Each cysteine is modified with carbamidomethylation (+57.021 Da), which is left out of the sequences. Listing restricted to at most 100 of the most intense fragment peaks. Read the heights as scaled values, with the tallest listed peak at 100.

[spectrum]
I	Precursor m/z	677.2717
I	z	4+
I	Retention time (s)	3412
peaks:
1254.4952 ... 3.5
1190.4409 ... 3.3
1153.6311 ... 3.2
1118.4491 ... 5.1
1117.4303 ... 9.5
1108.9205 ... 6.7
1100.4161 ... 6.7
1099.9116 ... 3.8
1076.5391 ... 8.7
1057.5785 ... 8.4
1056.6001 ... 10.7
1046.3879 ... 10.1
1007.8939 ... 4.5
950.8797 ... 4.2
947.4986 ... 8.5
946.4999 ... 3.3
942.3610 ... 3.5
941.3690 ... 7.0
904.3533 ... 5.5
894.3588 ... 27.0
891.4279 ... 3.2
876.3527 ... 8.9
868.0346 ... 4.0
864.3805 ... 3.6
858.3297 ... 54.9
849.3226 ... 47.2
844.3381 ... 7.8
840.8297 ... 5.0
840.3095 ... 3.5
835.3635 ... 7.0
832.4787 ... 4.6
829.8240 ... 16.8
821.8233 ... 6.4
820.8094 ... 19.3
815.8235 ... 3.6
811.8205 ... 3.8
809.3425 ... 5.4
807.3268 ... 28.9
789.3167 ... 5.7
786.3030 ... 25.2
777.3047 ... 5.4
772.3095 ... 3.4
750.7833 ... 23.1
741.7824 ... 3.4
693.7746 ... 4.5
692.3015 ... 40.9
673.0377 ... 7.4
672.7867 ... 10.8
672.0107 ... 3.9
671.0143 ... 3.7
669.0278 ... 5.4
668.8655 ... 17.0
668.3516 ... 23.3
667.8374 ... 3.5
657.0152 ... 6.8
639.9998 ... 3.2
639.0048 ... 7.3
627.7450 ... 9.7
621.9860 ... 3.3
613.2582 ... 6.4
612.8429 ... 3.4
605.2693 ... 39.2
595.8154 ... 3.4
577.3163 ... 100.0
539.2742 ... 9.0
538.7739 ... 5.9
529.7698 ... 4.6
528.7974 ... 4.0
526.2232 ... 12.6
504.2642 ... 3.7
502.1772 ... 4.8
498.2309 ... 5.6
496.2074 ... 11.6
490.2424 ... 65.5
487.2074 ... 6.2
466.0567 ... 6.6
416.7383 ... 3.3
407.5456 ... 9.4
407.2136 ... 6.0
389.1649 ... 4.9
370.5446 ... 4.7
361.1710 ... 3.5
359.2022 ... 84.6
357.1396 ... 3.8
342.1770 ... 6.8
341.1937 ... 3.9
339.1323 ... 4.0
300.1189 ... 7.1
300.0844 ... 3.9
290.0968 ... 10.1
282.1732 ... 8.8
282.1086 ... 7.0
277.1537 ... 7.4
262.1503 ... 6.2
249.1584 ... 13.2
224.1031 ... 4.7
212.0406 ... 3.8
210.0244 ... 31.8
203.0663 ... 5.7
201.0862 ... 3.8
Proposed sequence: SSDVHSSGSSDAHMDASGPSDSDMPSR
Confidence in the match: 99%
Next best: -
Calculated monoisotopic mass: 2705.0566 Da | Mass error: +0.4 ppm | Share of listed intensity explained: 58% | Backbone bonds with an ion: 18 of 26 | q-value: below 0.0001 | Measured neutral mass: 2705.058 Da | Order taken from the database: S1-D3, S7-S9, S10-A12, M14-D15, S26-R27
Annotated peaks:
m/z 262.1503: y2 +SR
m/z 359.2022: y3 +P
m/z 490.2424: y4 +M
m/z 605.2693: y5 +D
m/z 692.3015: y6 +S
m/z 807.3268: y7 +D
m/z 894.3588: y8 +S
m/z 496.2074: y9(2+) +P
m/z 290.0968: b3 +SSD
m/z 389.1649: b4 +V
m/z 526.2232: b5 +H
m/z 613.2582: b6 +S
m/z 844.3381: b9 +SGS
m/z 1117.4303: b12 +SDA
m/z 1254.4952: b13 +H
m/z 627.7450: b13(2+)
m/z 750.7833: b15(2+) +MD
m/z 786.3030: b16(2+) +A
m/z 829.8240: b17(2+) +S
m/z 858.3297: b18(2+) +G
m/z 1108.9205: b23(2+)
m/z 341.1937: y3-H2O
m/z 342.1770: y3-NH3
m/z 789.3167: y7-H2O
m/z 876.3527: y8-H2O
m/z 487.2074: y9-H2O(2+)
m/z 821.8233: y16-H2O(2+)
m/z 741.7824: b15-H2O(2+)
m/z 820.8094: b17-H2O(2+)
m/z 849.3226: b18-H2O(2+)
m/z 941.3690: b20-H2O(2+)
m/z 1099.9116: b23-H2O(2+)
m/z 361.1710: a4
m/z 498.2309: a5
m/z 203.0663: internal SD
m/z 282.1086: internal PSD-H2O
m/z 300.1189: internal PSD
m/z 357.1396: internal GPSD
m/z 502.1772: internal PSDSD
m/z 1100.4161: b23-H2O(2+) 13C

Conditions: Species in the dataset: Homo sapiens and Mus musculus. Enzyme: trypsin. Data acquired on Q Exactive.